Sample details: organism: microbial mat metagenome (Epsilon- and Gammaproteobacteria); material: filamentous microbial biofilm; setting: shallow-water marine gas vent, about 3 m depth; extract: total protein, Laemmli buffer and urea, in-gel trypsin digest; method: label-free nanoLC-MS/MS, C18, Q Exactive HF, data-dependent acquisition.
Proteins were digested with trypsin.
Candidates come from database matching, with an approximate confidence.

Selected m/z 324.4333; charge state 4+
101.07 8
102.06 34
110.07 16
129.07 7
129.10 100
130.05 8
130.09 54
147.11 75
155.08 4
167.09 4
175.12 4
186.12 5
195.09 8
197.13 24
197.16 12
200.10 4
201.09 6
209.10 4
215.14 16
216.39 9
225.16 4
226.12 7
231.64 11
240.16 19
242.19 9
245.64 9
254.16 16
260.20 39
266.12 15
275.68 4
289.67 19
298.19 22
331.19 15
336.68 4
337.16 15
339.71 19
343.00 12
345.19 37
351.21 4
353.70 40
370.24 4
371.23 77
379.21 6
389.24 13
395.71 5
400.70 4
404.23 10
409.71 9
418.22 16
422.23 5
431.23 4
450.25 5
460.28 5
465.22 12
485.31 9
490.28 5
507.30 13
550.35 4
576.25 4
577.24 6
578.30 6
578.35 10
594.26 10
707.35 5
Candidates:
#1 KIAGHAQEAEIK (99%)
Elemental formula: C56H95N17O18
Calculated monoisotopic mass: 1293.7041 Da
Share of listed intensity explained: 70%
Residues whose order the peaks leave open: K1-I2, A3-G4
Fragment matches:
101.07 8 immonium Q
102.06 34 immonium E
110.07 16 immonium H
129.07 7 internal AG
129.10 100 y1-18
130.05 8 ?
130.09 54 y1-17
147.11 75 y1
155.08 4 ?
167.09 4 internal GH-28
175.12 4 ?
186.12 5 y3-18(2+)
195.09 8 internal GH
197.13 24 ?
197.16 12 ?
200.10 4 internal AQ
201.09 6 internal EA
209.10 4 internal HA
215.14 16 ?
216.39 9 ?
225.16 4 b2-17
226.12 7 ?
231.64 11 ?
240.16 19 ?
242.19 9 b2
245.64 9 b5-17(2+)
254.16 16 b5(2+)
260.20 39 y2
266.12 15 internal AGH
275.68 4 ?
289.67 19 b6(2+)
298.19 22 ?
331.19 15 ?
336.68 4 ?
337.16 15 internal HAQ
339.71 19 ?
343.00 12 ?
345.19 37 b7-17(2+)
351.21 4 ?
353.70 40 b7(2+)
370.24 4 b4
371.23 77 y3-18
379.21 6 internal IAGH
389.24 13 y3
395.71 5 ?
400.70 4 ?
404.23 10 ?
409.71 9 b8-17(2+)
418.22 16 b8(2+)
422.23 5 ?
431.23 4 ?
450.25 5 ?
460.28 5 y4
465.22 12 ?
485.31 9 ?
490.28 5 b5-17
507.30 13 b5
550.35 4 ?
576.25 4 ?
577.24 6 ?
578.30 6 ?
578.35 10 ?
594.26 10 ?
707.35 5 ?